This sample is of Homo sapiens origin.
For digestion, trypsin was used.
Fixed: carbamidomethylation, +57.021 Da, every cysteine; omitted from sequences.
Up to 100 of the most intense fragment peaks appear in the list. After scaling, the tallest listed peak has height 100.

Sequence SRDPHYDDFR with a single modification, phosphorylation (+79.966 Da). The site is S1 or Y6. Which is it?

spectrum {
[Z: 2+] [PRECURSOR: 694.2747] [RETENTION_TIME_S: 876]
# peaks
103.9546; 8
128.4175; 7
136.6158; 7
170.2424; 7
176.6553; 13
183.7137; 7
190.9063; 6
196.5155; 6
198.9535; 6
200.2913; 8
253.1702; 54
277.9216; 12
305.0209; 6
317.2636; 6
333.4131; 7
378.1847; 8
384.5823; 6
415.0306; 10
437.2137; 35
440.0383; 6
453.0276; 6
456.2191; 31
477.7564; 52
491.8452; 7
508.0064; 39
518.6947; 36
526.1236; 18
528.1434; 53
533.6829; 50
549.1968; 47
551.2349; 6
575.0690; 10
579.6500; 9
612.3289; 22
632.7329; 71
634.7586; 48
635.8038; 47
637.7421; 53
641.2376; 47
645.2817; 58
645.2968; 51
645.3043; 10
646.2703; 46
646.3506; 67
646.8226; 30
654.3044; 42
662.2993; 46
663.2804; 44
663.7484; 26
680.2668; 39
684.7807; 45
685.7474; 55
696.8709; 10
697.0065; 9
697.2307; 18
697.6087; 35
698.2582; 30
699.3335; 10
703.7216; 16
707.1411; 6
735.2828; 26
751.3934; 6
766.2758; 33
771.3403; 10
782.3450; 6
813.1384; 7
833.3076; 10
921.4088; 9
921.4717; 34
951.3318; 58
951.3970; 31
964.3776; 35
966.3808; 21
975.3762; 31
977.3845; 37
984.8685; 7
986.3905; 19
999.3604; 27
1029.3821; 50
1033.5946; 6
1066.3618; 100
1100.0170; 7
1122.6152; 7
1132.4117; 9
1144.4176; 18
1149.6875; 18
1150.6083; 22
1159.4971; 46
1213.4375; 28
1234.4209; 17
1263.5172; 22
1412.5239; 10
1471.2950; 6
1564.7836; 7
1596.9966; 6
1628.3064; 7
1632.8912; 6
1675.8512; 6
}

With the modification on Y6 there is a fit to b(4) at 456.2191, y(7) at 1029.3821 and y(8) at 1144.4176; with it on S1 there is not. The position is Y6, as in SRDPHY(+79.97)DDFR.

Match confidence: 99%
Annotated peaks: 437.2137 -> y(3) | 1029.3821 -> y(7) | 1144.4176 -> y(8) | 456.2191 -> b(4) | 951.3318 -> b(7) | 1066.3618 -> b(8) | 533.6829 -> b(8)++ | 1213.4375 -> b(9) | 645.2817 -> precursor-H3PO4++